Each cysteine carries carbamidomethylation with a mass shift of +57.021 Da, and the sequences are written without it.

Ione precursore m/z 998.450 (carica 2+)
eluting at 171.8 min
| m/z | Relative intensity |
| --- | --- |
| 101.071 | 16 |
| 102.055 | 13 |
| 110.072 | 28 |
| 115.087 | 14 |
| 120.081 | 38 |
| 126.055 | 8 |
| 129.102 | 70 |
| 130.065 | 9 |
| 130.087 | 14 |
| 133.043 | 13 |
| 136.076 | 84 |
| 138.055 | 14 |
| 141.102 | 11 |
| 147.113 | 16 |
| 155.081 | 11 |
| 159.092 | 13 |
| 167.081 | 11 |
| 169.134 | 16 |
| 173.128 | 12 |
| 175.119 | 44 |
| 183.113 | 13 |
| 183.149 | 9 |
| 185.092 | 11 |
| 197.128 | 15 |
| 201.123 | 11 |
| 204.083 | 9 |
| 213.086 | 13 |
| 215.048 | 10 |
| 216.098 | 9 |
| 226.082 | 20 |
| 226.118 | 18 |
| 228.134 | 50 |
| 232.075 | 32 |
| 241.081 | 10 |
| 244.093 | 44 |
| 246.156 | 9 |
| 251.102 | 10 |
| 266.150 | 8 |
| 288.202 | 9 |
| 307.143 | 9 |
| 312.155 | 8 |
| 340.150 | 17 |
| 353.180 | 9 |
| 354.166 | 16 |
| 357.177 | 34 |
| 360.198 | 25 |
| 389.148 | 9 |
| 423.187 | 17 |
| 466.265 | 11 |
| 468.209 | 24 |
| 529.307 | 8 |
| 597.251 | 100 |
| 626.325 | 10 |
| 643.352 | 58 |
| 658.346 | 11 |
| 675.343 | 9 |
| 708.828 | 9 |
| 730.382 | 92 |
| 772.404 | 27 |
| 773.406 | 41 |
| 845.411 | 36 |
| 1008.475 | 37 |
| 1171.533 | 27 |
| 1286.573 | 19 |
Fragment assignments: y1 +R 175.119; y2 +A 246.156; y3 +N 360.198; y6 +PSV 643.352; y7 +S 730.382; y8 +D 845.411; y9 +Y 1008.475; y10 +Y 1171.533; y11 +D 1286.573; b2 +(pyro)-QE 241.081; b3 +L 354.166; b4 +N 468.209; b5 +E 597.251; y6-NH3 626.325; a2 213.086; internal SP-H2O 167.081; internal SP 185.092; internal NE-CO 216.098; internal NE-H2O 226.082; internal LN 228.134; internal NE 244.093; internal ELN 357.177; imm(Q) 101.071; imm(E) 102.055; imm(Y) 136.076
Proposed peptide: (pyro)-QELNELDYYDSPSVNAR (firm)
Monoisotopic mass: 1994.8858 Da; Matched intensity: 57%; Cleavages seen: 13 of 16; Protein match: Alpha-actinin-1 (ACTN1, P12814); Protein's organism: Homo sapiens; Observed mass: 1994.885 Da

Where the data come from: The sample was taken from Homo sapiens. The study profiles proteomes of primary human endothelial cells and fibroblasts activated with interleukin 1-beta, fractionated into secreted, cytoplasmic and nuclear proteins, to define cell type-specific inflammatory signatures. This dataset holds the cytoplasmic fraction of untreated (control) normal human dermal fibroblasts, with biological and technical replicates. Recorded for this sample: material: primary fibroblasts; treatment: untreated control; extract: cytoplasmic fraction; method: LC-MS/MS data-dependent, Q Exactive, label-free. Fragmentation = HCD.